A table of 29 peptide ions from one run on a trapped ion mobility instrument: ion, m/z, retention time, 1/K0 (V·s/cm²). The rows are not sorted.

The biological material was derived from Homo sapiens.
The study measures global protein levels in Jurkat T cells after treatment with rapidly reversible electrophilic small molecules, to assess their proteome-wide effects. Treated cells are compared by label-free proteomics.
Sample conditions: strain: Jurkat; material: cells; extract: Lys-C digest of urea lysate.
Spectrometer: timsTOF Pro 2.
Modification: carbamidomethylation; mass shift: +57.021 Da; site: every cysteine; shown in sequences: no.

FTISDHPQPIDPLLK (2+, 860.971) RT 35.3 min; 1/K0 = 1.103
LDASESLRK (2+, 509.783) RT 17.4 min; 1/K0 = 0.848
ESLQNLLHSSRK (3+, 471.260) RT 25.1 min; 1/K0 = 0.744
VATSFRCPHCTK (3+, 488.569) RT 16.0 min; 1/K0 = 0.751
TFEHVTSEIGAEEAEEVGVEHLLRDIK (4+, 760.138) RT 40.3 min; 1/K0 = 0.946
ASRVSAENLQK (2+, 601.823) RT 15.6 min; 1/K0 = 0.880
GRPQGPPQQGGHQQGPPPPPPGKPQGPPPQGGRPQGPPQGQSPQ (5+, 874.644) RT 19.1 min; 1/K0 = 1.054
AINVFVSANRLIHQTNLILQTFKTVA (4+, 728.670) RT 53.9 min; 1/K0 = 0.928
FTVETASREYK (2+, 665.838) RT 21.8 min; 1/K0 = 0.975
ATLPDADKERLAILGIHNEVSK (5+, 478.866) RT 31.3 min; 1/K0 = 0.814
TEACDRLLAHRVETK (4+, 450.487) RT 19.2 min; 1/K0 = 0.735
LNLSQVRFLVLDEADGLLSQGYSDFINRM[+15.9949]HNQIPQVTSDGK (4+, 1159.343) RT 53.9 min; 1/K0 = 1.192
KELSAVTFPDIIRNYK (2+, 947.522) RT 35.2 min; 1/K0 = 1.168
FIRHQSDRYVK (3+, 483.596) RT 13.7 min; 1/K0 = 0.722
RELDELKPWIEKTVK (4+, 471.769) RT 31.4 min; 1/K0 = 0.801
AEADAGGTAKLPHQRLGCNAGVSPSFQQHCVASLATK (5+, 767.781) RT 26.2 min; 1/K0 = 1.052
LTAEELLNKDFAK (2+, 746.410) RT 33.9 min; 1/K0 = 1.041
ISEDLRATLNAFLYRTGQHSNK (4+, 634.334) RT 38.6 min; 1/K0 = 0.848
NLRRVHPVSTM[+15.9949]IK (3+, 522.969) RT 16.4 min; 1/K0 = 0.806
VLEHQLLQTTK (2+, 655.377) RT 22.9 min; 1/K0 = 0.986
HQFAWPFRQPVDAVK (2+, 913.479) RT 32.8 min; 1/K0 = 1.148
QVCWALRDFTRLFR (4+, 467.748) RT 42.4 min; 1/K0 = 0.759
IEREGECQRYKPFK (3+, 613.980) RT 17.1 min; 1/K0 = 0.837
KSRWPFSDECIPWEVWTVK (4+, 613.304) RT 43.3 min; 1/K0 = 0.825
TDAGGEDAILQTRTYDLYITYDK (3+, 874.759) RT 38.1 min; 1/K0 = 0.967
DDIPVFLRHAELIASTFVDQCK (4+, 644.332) RT 51.3 min; 1/K0 = 0.890
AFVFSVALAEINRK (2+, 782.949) RT 41.4 min; 1/K0 = 1.101
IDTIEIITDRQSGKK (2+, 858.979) RT 26.9 min; 1/K0 = 1.084
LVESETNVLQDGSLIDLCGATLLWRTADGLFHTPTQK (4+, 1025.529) RT 54.3 min; 1/K0 = 1.176